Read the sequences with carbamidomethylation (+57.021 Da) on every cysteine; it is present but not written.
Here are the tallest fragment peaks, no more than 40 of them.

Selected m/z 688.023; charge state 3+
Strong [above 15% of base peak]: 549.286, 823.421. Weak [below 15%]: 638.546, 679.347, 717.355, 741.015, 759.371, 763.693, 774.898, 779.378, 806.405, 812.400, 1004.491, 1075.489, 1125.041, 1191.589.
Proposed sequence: YGPVPPFLTYFRFDSAGK - tentative
Fragment assignments:
1191.59,y10
774.90,y13++ +PFL
823.42,y14++ +P
717.36,y12-H2O++

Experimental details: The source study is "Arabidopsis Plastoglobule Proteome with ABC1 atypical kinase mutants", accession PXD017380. Organism of origin: Arabidopsis thaliana. Conditions of this sample: strain: Col-0; time: 2.5 weeks growth; medium: soil, 16 hour photoperiod. The proteins underwent trypsin digestion. The peptides were measured on Q Exactive.